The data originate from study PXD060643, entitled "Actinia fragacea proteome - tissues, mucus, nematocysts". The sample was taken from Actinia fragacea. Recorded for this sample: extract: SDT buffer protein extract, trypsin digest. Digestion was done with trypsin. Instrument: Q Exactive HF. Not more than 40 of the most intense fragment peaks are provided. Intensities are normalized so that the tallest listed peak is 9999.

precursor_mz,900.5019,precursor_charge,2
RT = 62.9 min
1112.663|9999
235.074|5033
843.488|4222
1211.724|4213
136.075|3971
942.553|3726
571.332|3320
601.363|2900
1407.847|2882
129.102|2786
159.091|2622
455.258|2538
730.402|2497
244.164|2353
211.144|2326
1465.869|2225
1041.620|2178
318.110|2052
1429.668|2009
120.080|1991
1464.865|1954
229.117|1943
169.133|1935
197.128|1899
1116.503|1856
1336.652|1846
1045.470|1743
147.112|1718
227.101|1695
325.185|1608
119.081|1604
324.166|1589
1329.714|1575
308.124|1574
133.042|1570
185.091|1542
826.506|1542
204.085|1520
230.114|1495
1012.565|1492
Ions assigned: 129.102: y1-H2O, 147.112: y1, 169.133: internal PV-CO, 197.128: internal PV, 235.074: b2, 308.124: a3, 318.110: b3-H2O, 601.363: y6, 730.402: y7, 843.488: y8, 942.553: y9, 1041.620: y10, 1112.663: y11, 1211.724: y12, 1407.847: y14, 1464.865: y15, 1465.869: y15 isotope
Plausible peptides:
1. M(+15.99)STGPVVAVVLEGQGVIK - 99%
Modifications: oxidation on M1; Calculated mass: 1798.9863 Da; Error: +1.7 ppm; Intensity explained: 54%; Specificity: one end was not made by the enzyme